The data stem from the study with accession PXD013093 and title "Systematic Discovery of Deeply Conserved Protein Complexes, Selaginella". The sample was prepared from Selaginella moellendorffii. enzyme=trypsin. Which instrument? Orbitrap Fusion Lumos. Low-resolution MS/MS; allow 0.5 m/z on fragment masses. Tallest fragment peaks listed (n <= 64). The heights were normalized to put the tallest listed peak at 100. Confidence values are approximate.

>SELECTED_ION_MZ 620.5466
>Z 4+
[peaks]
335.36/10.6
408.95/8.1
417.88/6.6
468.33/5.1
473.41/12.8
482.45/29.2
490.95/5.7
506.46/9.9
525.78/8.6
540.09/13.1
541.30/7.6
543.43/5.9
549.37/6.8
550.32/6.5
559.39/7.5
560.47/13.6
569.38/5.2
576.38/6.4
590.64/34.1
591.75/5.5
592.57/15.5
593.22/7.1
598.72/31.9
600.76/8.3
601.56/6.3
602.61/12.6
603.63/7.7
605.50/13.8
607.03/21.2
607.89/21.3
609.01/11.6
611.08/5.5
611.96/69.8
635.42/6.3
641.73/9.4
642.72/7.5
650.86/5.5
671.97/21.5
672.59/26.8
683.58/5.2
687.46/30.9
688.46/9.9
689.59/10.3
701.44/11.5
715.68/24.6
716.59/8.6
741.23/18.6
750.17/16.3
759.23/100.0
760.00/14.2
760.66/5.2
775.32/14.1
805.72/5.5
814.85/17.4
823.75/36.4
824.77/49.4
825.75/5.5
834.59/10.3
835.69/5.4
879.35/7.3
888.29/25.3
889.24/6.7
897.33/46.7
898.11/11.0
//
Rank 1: REDGTQFESSYTFNRPLEFR (confident, 99%)
PTMs: none
Calculated monoisotopic mass: 2478.1564 Da
Measured neutral mass: 2478.157 Da
Stretches of unproven order: R1-T5, F13-R20
Interpreted peaks: 482.45: b8++, 506.46: y12+++, 525.78: b9++, 559.39: b5, 560.47: b10-H2O++, 569.38: b10++, 590.64: y9++, 598.72: y14+++, 650.86: b11++, 671.97: y10++, 687.46: b6, 688.46: b6 13C, 701.44: b12++, 715.68: y11++, 759.23: y12++, 775.32: y19+++ or b13++, 823.75: y13++, 897.33: y14++